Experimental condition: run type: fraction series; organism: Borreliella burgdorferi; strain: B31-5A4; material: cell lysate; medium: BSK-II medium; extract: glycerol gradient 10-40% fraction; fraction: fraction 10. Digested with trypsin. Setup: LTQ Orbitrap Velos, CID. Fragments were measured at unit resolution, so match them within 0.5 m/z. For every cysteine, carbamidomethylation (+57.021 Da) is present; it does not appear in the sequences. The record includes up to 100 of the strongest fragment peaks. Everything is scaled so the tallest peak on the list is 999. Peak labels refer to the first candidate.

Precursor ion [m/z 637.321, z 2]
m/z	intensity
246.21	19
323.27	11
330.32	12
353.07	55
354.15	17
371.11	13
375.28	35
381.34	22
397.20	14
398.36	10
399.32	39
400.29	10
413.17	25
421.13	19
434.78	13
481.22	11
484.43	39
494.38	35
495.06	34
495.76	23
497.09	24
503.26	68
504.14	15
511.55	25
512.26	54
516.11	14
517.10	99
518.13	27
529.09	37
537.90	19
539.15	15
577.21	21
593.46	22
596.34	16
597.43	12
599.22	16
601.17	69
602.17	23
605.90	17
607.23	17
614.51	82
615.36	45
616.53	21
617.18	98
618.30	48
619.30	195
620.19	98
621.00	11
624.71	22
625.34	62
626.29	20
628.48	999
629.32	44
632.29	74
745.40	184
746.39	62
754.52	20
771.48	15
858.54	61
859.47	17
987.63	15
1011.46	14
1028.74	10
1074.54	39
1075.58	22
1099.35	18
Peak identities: 375.28 -> y3 +EAR, 503.26 -> y4 +Q, 632.29 -> y5 +E, 745.40 -> y6 +I, 858.54 -> y7 +I, 494.38 -> y8++ +E, 1074.54 -> y9 +S, 512.26 -> b5-NH3, 625.34 -> b6-NH3, 628.48 -> parent-H2O++, 504.14 -> y4 13C, 626.29 -> b6-NH3 13C, 746.39 -> y6 13C, 859.47 -> y7 13C, 1075.58 -> y9 13C
Ranking:
1. QASEIIEQEAR [99%]
Monoisotopic mass: 1272.6310 Da
Intensity explained: 52%
Bond coverage: 7 of 10
Neutral mass: 1272.627 Da
Order not fixed by the main ion series: Q1-A2, E9-R11